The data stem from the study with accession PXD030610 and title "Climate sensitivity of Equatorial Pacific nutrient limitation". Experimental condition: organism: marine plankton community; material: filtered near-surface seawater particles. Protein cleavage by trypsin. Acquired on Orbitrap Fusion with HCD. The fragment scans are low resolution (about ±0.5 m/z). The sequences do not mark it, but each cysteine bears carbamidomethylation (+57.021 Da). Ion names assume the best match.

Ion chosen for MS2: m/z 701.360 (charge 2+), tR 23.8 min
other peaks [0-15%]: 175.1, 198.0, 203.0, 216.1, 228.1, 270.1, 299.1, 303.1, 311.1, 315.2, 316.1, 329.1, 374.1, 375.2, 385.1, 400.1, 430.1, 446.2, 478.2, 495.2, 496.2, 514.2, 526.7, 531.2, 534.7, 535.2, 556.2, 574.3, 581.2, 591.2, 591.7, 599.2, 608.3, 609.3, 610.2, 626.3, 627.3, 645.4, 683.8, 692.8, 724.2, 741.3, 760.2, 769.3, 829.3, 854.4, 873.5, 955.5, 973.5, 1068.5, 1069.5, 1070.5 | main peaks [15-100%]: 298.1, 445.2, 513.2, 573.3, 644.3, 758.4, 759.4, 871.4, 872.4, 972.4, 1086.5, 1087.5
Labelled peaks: 175.1 y1 or a2, 203.0 b2, 298.1 b3-H2O, 316.1 b3, 445.2 b4, 446.2 b4 isotope, 513.2 y4-H2O, 531.2 y4, 556.2 b5-NH3, 573.3 b5, 574.3 b5 isotope, 626.3 b6-H2O, 644.3 b6 or y5, 741.3 b7-NH3, 758.4 y6 or b7, 854.4 b8-NH3, 871.4 b8, 872.4 b8 isotope, 1068.5 y9-H2O, 1069.5 y9-NH3, 1070.5 y9-NH3 isotope, 1086.5 y9, 1087.5 y9 isotope
Top hit: DSIEQANIGWIR (prob. 0.70)